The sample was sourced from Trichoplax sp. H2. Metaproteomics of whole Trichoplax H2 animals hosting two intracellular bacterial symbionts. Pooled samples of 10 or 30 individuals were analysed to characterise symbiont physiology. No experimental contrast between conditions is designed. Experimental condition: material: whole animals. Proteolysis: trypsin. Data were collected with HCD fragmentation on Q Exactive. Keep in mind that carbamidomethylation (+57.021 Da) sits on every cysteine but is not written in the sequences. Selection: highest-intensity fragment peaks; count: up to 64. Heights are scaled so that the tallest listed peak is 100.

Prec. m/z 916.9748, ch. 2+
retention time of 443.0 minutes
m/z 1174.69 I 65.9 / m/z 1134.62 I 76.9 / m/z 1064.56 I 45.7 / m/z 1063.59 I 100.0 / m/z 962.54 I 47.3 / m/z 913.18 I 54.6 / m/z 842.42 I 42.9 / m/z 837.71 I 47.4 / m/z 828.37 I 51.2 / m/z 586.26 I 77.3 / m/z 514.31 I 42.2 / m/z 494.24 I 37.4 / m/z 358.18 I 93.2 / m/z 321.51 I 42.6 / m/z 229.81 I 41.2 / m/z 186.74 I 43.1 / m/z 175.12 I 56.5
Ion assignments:
175.12  y1 +R
494.24  y4 +GFD
962.54  y8
1063.59  y9 +T
1134.62  y10 +A
586.26  b5
358.18  int(PLM(+15.99))
Proposed peptide: (+42.01)-ADPLM(+15.99)LATLIELGFDR 90%
Formula: C82H133N19O26S
Theoretical neutral mass: 1831.9390 Da
Bonds covered: 6 of 15
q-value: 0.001
Observed mass: 1831.935 Da
Order not fixed by the main ion series: A1-M5, L9-L12, G13-D15